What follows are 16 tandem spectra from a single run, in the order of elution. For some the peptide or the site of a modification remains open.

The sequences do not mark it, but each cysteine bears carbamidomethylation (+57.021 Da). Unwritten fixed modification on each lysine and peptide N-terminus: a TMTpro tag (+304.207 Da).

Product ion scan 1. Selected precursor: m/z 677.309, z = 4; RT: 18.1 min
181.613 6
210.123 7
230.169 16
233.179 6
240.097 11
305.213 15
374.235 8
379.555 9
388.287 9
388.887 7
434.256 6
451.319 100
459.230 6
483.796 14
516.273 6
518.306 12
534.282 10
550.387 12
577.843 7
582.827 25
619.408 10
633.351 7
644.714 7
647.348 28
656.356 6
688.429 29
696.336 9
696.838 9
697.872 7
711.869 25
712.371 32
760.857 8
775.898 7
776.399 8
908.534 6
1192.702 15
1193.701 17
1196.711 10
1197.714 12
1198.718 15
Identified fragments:
ion	m/z
y1	451.319
b7-H3PO4²⁺+i	712.371
b6-H3PO4²⁺	647.348
b5-H3PO4²⁺	582.827
b7-H3PO4²⁺	711.869
whole tag	305.213
b3²⁺	483.796
b4-H3PO4²⁺	518.306
y2	550.387
y3-H3PO4	619.408
b2	534.282
b6²⁺+i	696.838
b6²⁺	696.336
b7²⁺	760.857
b8-H3PO4²⁺+i	776.399
b8-H3PO4²⁺	775.898
b2-H2O	516.273
Peptide: NDKS[Phospho]EEEQSSS[Phospho]S[Phospho]VK [30%]; else NDKS[Phospho]EEEQS[Phospho]SSS[Phospho]VK [25%]; else NDKS[Phospho]EEEQSS[Phospho]SS[Phospho]VK [25%]; else NDKS[Phospho]EEEQSS[Phospho]S[Phospho]SVK [5%]
Same sequence; the site is what is uncertain.
From protein: Heterogeneous nuclear ribonucleoproteins C1/C2 (HNRNPC, P07910)

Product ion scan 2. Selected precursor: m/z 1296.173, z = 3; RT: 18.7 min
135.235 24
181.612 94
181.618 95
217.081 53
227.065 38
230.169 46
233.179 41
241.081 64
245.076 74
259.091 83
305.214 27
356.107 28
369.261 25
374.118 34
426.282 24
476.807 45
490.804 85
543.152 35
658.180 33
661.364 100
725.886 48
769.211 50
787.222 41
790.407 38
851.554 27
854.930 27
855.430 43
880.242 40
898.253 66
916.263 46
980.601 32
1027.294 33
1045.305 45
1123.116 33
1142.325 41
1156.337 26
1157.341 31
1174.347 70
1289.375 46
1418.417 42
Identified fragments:
ion	m/z
b6²⁺	661.364
b3²⁺	490.804
int(EE)	259.091
int(ED)	245.076
y9	1174.347
y7-H2O	898.253
int(EE-H2O)	241.081
int(ED-CO)	217.081
y6-H2O	769.211
b7²⁺	725.886
y7	916.263
y10	1289.375
y8	1045.305
b9²⁺+i	855.430
y11	1418.417
y6	787.222
int(ED-H2O)	227.065
b8²⁺	790.407
y4	543.152
int(EDE)	374.118
y8-H2O	1027.294
y5	658.180
b3	980.601
y9-H2O+i	1157.341
int(EDE-H2O)	356.107
b2	851.554
b9²⁺	854.930
whole tag	305.214
y9-H2O	1156.337
b1²⁺	369.261
b2²⁺	426.282
Peptide: KNEPEDEEEEEEEEDEDEEEEDEDEE with a sodium ion in place of a proton (+21.982 Da); the site is not settled [90%]
From protein: High mobility group protein B2 (HMGB2, P26583)

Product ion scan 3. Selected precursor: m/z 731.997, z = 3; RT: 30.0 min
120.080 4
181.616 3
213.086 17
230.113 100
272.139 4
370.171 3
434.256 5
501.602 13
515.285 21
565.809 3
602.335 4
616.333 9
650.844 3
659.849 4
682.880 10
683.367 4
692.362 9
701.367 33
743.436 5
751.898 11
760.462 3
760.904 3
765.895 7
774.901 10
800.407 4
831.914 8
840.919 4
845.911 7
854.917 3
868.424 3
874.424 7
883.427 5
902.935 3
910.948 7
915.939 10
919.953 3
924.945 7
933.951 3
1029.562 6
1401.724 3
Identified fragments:
ion	m/z
y2	230.113
b11-H3PO4²⁺	701.367
b7²⁺	515.285
y2-NH3	213.086
b12-H3PO4²⁺	774.901
b9²⁺	616.333
b7	1029.562
b4-NH3	743.436
b14-H3PO4²⁺	883.427
b1	434.256
Imm-F	120.080
y4-H2O	370.171
b11-H3PO4	1401.724
b4	760.462
b8²⁺	565.809
b10-H3PO4²⁺	650.844
b15-H3PO4²⁺	933.951
b13-H3PO4²⁺	854.917
Peptide: EGLRPGDTTS[Phospho]TFCGTPN [55%]; else EGLRPGDTTST[Phospho]FCGTPN [35%]
Same sequence; the site is what is uncertain.
From protein: Protein kinase C iota type (PRKCI, P41743)

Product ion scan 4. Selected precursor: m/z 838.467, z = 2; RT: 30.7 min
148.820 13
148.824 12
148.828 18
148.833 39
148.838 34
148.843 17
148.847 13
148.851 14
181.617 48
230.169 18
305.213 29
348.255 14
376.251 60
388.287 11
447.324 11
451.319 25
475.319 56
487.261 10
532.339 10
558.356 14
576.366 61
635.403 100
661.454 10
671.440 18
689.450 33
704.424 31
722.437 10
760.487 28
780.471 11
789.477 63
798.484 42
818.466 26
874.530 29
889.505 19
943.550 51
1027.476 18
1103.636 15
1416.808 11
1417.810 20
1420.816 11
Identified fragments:
ion	m/z
y3	635.403
p-H3PO4²⁺	789.477
b3	576.366
b1	376.251
b2	475.319
b7-H3PO4	943.550
b4	689.450
y4-H3PO4	704.424
whole tag	305.213
b6	874.530
b5	760.487
y5-H3PO4	818.466
y1	451.319
y6-H3PO4	889.505
b4-H2O	671.440
y8-H3PO4	1103.636
a1	348.255
b3-H2O	558.356
a2	447.324
a4	661.454
Peptide: AVTIANS[Phospho]PSK [99%]
Monoisotopic mass: 1674.9203 Da
From protein: Serum response factor-binding protein 1 (SRFBP1, Q8NEF9)

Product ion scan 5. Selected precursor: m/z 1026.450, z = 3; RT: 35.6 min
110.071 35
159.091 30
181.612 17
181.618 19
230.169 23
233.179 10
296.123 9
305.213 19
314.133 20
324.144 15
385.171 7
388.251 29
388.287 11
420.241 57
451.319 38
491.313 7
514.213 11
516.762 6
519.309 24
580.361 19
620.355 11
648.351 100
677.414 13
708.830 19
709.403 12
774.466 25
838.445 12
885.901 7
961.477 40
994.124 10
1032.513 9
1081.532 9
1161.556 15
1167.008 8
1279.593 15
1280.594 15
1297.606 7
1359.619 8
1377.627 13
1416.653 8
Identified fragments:
ion	m/z
b3	648.351
b1	420.241
b6	961.477
y1	451.319
Imm-H	110.071
Imm-W	159.091
b2	519.309
int(PTD)	314.133
whole tag	305.213
y2	580.361
y9-H3PO4²⁺	708.830
int(WH)	324.144
b8	1161.556
y8-H3PO4	1279.593
y8-H3PO4+i	1280.594
b10	1377.627
y3	709.403
y4	838.445
int(PTDAE)	514.213
a3	620.355
int(PTD-H2O)	296.123
y6	1081.532
b7	1032.513
y9-H3PO4	1416.653
b10-H2O	1359.619
int(PTDA)	385.171
a2	491.313
Peptide: DVEPTDAESEWHS[Phospho]ENEEEEK [98%]
Monoisotopic mass: 3076.3320 Da
From protein: Nucleosome assembly protein 1-like 4 (NAP1L4, Q99733)
Termini: one end was not made by the enzyme

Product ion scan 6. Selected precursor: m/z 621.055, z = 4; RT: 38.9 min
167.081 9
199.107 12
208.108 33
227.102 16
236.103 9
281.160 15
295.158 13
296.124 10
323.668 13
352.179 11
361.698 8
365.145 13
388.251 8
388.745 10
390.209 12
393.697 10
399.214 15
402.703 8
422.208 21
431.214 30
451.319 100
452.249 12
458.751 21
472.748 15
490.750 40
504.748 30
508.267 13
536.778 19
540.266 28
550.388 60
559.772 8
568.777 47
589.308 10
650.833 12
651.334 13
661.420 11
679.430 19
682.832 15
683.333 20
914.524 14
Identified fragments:
ion	m/z
y1	451.319
y2	550.388
b9²⁺	568.777
b7²⁺	504.748
b6²⁺	431.214
b8²⁺	540.266
b6-H2O²⁺	422.208
b11²⁺+i	683.333
y3	679.430
int(PE)	227.102
b11²⁺	682.832
b2²⁺	295.158
b3²⁺	323.668
b1	452.249
int(PE-CO)	199.107
b4²⁺	352.179
y3-H2O	661.420
b2	589.308
b5-H2O²⁺	393.697
y4²⁺	388.745
b5²⁺	402.703
b9-H2O²⁺	559.772
Peptide: M[Oxidation]HGGTGFAGIDSSS[Phospho]PEVK [70%]; else M[Oxidation]HGGTGFAGIDSS[Phospho]SPEVK [15%]; else M[Oxidation]HGGTGFAGIDS[Phospho]SSPEVK [15%]
Same sequence; the site is what is uncertain.
From protein: Poly(rC)-binding protein 1 (PCBP1, Q15365)

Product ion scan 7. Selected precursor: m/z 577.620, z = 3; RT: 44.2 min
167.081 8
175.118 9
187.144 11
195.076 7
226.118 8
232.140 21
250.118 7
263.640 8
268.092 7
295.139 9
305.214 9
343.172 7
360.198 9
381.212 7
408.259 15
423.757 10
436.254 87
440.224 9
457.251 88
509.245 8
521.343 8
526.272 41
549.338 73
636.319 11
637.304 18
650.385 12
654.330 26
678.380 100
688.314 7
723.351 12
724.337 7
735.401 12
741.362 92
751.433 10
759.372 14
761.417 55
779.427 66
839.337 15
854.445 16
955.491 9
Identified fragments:
ion	m/z
b3	678.380
y7-H3PO4	741.362
y4	457.251
b1	436.254
b2	549.338
b4	779.427
b4-H2O	761.417
y5-H3PO4	526.272
y6-H3PO4	654.330
y2	232.140
y8-H3PO4	854.445
y7	839.337
a1	408.259
a3	650.385
a4	751.433
whole tag	305.214
y3	360.198
y4-NH3	440.224
y1	175.118
y9-H3PO4	955.491
a2	521.343
int(PQ)	226.118
y5-H3PO4²⁺	263.640
y3-NH3	343.172
Peptide: MLETLSQS[Phospho]PQGR [99%]
Monoisotopic mass: 1729.8395 Da
From protein: Poly(rC)-binding protein 1 (PCBP1, Q15365)
Termini: one end was not made by the enzyme

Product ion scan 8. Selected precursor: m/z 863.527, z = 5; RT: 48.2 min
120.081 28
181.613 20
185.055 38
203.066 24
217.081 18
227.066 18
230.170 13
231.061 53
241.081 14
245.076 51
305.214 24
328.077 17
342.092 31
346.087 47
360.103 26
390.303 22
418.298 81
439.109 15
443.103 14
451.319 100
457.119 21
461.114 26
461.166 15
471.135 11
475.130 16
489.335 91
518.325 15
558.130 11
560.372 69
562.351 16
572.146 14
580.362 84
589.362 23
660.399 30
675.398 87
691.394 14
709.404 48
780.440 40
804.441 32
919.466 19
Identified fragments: no assignments
Peptide: none found

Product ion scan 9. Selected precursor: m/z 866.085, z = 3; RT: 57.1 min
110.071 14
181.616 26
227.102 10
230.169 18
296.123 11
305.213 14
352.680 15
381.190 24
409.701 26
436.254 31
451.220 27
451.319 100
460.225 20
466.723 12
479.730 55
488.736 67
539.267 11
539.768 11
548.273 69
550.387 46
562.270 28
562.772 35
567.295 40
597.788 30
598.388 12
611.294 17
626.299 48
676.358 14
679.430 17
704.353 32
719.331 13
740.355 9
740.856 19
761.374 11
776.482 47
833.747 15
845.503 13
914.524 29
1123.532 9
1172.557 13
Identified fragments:
ion	m/z
y1	451.319
b7²⁺	488.736
b7-H2O²⁺	479.730
b10²⁺	626.299
y4	776.482
y2	550.387
b2	567.295
b8²⁺+i	562.772
b3	704.353
b1	436.254
b9²⁺	597.788
b8²⁺	562.270
b6-H2O²⁺	451.220
b5²⁺	409.701
b4²⁺	381.190
b6²⁺	460.225
y3	679.430
b3²⁺	352.680
Imm-H	110.071
whole tag	305.213
a3	676.358
y5-H3PO4	845.503
b4	761.374
int(PE)	227.102
b12²⁺	740.355
b8	1123.532
Peptide: MMHGGTGFAGIDSSS[Phospho]PEVK [85%]; else MMHGGTGFAGIDS[Phospho]SSPEVK [5%]; else MMHGGTGFAGIDSS[Phospho]SPEVK [5%]
Same sequence; the site is what is uncertain.
Monoisotopic mass: 2595.2360 Da
From protein: Poly(rC)-binding protein 1 (PCBP1, Q15365)
Termini: one end was not made by the enzyme

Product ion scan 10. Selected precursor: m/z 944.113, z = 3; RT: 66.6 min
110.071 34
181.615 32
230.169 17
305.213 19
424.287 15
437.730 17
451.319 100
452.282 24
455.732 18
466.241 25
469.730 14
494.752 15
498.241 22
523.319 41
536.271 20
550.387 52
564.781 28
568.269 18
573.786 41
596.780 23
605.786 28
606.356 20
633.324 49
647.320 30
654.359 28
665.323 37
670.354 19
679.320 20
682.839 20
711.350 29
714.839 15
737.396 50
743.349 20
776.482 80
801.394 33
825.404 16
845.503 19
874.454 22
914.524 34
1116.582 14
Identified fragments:
ion	m/z
y1	451.319
y4	776.482
y2	550.387
b4-CH4SO	737.396
b2	523.319
Imm-H	110.071
b4	801.394
b9²⁺	605.786
b3	654.359
b1	452.282
b9-H2O²⁺	596.780
b6²⁺	498.241
b5-CH4SO	874.454
b10²⁺	679.320
b12²⁺	743.349
y5-H3PO4	845.503
whole tag	305.213
b8-H2O²⁺	568.269
a1	424.287
b11²⁺	714.839
b5²⁺	469.730
Peptide: FAMM[Oxidation]HGGTGFAGIDSSS[Phospho]PEVK [75%]; else FAMM[Oxidation]HGGTGFAGIDS[Phospho]SSPEVK [5%]; else something else [20%]
Same sequence; the site is what is uncertain.

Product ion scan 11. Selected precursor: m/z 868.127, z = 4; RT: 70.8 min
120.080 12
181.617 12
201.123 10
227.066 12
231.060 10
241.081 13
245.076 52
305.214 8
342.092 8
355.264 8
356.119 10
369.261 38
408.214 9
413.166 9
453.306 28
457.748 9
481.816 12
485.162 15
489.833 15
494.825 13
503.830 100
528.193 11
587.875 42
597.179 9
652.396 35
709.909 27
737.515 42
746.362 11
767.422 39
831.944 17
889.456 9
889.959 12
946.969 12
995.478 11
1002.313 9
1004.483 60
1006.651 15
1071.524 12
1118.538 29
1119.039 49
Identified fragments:
ion	m/z
b4²⁺	503.830
b13²⁺	1004.483
y2-H2O	245.076
b15²⁺+i	1119.039
b6²⁺	587.875
b1	737.515
b9²⁺	767.422
b1²⁺	369.261
b7²⁺	652.396
b15²⁺	1118.538
b3²⁺	453.306
b8²⁺	709.909
b10²⁺	831.944
b4	1006.651
b4-H2O²⁺	494.825
b11²⁺+i	889.959
b12²⁺	946.969
Imm-F	120.080
b13-H2O²⁺	995.478
int(PAEDD)	528.193
int(DD)	231.060
b11²⁺	889.456
int(PAED)	413.166
whole tag	305.214
Peptide: KPATPAEDDEDDDIDLFGS[Phospho]DNEEED [99%]
Monoisotopic mass: 3468.4751 Da
From protein: Elongation factor 1-delta (EEF1D, P29692)
Termini: one end was not made by the enzyme

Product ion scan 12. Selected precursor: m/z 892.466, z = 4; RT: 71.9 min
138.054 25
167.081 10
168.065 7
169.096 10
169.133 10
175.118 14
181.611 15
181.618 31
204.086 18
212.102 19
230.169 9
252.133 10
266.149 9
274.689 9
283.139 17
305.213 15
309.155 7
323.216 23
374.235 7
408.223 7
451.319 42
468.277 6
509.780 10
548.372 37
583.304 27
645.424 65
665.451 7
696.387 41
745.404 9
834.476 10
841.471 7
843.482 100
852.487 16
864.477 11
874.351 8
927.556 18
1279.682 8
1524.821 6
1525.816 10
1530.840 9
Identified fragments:
ion	m/z
y1	451.319
y2	548.372
y8²⁺	583.304
whole tag	305.213
y5	864.477
y7²⁺	509.780
y2²⁺	274.689
Peptide: LDS[Phospho]PDPFKLNDPFQPFPGNDSPK with an M+2 precursor [30%]; else something else [70%]

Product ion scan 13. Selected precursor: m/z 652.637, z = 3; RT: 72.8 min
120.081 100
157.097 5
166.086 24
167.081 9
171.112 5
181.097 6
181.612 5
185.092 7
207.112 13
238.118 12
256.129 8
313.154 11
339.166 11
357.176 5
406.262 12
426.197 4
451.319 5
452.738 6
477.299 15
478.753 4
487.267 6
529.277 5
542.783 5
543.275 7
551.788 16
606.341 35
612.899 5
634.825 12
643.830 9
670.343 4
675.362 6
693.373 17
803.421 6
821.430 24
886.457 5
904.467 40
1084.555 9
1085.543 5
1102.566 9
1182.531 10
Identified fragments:
ion	m/z
Imm-F	120.081
b6-H3PO4	904.467
b3	606.341
y1	166.086
b5	821.430
b4	693.373
b2	477.299
int(PSA-H2O)	238.118
b1	406.262
y2	313.154
b8-H2O	1182.531
b8-H3PO4	1102.566
int(PS-H2O)	167.081
int(PSA)	256.129
int(PS)	185.092
b5-H2O	803.421
b4-H2O	675.362
int(TPSA)	357.176
int(PS-CO)	157.097
Peptide: TAESQT[Phospho]PTPSATSFF [98%]
Monoisotopic mass: 1954.8886 Da
From protein: Double-stranded RNA-specific adenosine deaminase (ADAR, P55265)
Termini: one end was not made by the enzyme

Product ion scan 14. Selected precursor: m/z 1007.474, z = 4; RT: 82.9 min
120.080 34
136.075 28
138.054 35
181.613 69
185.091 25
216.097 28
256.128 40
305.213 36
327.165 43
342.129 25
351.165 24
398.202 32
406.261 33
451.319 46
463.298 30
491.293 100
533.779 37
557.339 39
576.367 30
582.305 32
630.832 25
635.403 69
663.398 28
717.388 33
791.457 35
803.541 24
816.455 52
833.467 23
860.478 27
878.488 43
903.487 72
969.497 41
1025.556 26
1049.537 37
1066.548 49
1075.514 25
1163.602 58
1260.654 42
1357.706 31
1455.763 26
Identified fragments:
ion	m/z
a4	635.403
y11	1163.602
y10	1066.548
b6	878.488
y12	1260.654
y9	969.497
y5	557.339
y10²⁺	533.779
whole tag	305.213
b5	791.457
Imm-F	120.080
b1	406.261
y11²⁺	582.305
y13	1357.706
b3	576.367
int(SQ)	216.097
b4	663.398
b6-H2O	860.478
b7	1025.556
y12²⁺	630.832
int(PS)	185.091
Peptide: TLGSQSFNTSDSAMLT[Phospho]PPSS[Phospho]PPPPPPPGEEPATLR with an M+2 precursor [15%]; else TLGSQSFNTS[Phospho]DSAMLTPPSS[Phospho]PPPPPPPGEEPATLR with an M+2 precursor [10%]; else TLGSQSFNTSDS[Phospho]AMLTPPSS[Phospho]PPPPPPPGEEPATLR with an M+2 precursor [10%]; else TLGSQSFNT[Phospho]SDSAMLTPPSS[Phospho]PPPPPPPGEEPATLR with an M+2 precursor [10%]; else something else [55%]
Same sequence; the site is what is uncertain.

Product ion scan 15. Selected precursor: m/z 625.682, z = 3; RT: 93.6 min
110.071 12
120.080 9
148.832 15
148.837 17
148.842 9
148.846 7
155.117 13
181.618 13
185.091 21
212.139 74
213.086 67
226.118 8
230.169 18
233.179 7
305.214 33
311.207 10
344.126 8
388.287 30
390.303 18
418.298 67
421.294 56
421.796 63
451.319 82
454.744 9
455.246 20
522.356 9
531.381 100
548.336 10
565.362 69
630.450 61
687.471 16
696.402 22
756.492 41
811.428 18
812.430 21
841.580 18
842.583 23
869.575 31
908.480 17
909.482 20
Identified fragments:
ion	m/z
b2	531.381
y1	451.319
y2	565.362
int(PD)	213.086
b1	418.298
b3	630.450
b5-H3PO4	756.492
whole tag	305.214
b6-H3PO4	869.575
y3	696.402
int(PD-CO)	185.091
a1	390.303
y4	811.428
y5	908.480
b4	687.471
y2-NH3	548.336
y5²⁺	454.744
int(PDM)	344.126
Peptide: LLVGS[Phospho]LPDMNK [99%]
Monoisotopic mass: 1874.0234 Da
From protein: Glycogen [starch] synthase, muscle (GYS1, P13807)
Termini: one end was not made by the enzyme

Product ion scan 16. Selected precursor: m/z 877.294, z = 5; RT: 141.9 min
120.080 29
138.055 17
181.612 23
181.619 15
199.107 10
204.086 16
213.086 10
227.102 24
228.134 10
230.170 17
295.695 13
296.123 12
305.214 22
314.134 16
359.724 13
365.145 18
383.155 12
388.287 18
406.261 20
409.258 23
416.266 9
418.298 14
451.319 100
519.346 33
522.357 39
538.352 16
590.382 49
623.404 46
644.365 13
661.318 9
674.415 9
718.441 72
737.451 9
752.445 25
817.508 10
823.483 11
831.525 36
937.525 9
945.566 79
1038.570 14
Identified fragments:
ion	m/z
y1	451.319
b6	945.566
b4	718.441
b3	590.382
y3	623.404
y2	522.357
b5	831.525
b2	519.346
Imm-F	120.080
y4	752.445
int(PE)	227.102
whole tag	305.214
b1	406.261
int(PES)	314.134
y7	1038.570
int(PES-H2O)	296.123
y5	823.483
int(LN)	228.134
int(PE-CO)	199.107
y6	937.525
int(PESSLF)	661.318
Peptide: TLAQLNPESSLFIIASKTFTTQETITNAETAK with an M+1 precursor [90%]
Monoisotopic mass: 4380.4250 Da
From protein: Glucose-6-phosphate isomerase (GPI, P06744)

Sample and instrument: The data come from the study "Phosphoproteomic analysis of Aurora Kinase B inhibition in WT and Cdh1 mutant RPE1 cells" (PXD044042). The sample was sourced from Homo sapiens. Urea lysis, reduction/alkylation, LysC/trypsin digestion, TMT16 labelling, pooling, Fe-NTA phosphopeptide enrichment, StageTip desalting; hrMS2 on Orbitrap Eclipse (flow-through fractionated by basic reverse phase for RTS-SPS-MS3). Experimental condition: strain: RPE1; material: cells; tmt mix: wild type and Cdh1 mutant, barasertib and untreated. Peptides were produced with trypsin as the protease. Fragmentation by HCD; spectra measured on Orbitrap Eclipse.